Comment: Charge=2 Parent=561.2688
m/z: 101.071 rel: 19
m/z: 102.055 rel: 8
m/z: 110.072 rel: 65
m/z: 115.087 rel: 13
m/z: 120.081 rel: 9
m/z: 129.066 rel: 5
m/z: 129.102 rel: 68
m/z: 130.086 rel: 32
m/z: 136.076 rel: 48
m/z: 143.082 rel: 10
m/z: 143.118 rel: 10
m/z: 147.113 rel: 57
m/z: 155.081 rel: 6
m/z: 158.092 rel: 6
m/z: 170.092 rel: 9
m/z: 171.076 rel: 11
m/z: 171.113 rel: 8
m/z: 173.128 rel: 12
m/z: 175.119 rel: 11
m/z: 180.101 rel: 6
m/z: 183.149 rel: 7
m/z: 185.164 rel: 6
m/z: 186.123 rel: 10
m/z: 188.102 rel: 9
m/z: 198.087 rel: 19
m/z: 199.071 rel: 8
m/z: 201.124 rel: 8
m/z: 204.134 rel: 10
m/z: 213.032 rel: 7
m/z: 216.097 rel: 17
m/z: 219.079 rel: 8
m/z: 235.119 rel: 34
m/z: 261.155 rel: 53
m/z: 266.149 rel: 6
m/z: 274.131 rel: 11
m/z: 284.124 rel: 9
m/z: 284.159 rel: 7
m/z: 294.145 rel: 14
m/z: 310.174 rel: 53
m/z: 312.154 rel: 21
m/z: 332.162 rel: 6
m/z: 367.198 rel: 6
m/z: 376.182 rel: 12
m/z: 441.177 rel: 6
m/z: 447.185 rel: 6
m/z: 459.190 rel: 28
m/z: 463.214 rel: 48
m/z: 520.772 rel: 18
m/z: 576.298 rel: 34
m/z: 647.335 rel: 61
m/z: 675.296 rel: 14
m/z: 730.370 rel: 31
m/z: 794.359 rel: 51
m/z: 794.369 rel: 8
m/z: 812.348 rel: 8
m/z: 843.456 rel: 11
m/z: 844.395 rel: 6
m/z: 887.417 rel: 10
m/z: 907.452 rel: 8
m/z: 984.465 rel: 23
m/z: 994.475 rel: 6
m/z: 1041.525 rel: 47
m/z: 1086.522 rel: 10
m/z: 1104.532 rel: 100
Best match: HPGEYIDYK (prob. 99%)
Mass error: +3.7 ppm | Matched intensity: 42% | Bonds covered: 4 of 8 | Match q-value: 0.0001 | Source protein: Retinoid isomerohydrolase (rpe65a, Q6PBW5) | Position in protein: 295-303 | Protein's organism: Danio rerio | Precursor neutral mass: 1120.523 Da | Order not shown by the fragments: G3-D7
Assigned peaks: y1 (147.113), y2 (310.174), y7 (887.417), y8 (984.465), b2 (235.119), b7 (812.348), y1-H2O (129.102), y1-NH3 (130.086), b3-H2O (274.131), b7-H2O (794.359), internal PGE (284.124), internal PGEY (447.185), internal GEYI (463.214), internal PGEYID (675.296), immonium E (102.055), immonium H (110.072), immonium Y (136.076)

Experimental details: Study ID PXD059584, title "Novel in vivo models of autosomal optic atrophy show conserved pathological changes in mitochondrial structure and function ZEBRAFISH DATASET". The analysed material came from Danio rerio. Recorded for this sample: material: larval heads. The sample was digested using trypsin. Instrument used: Q Exactive. The peak lists were processed by MaxQuant, which moves fragments of known charge to their 1+ m/z.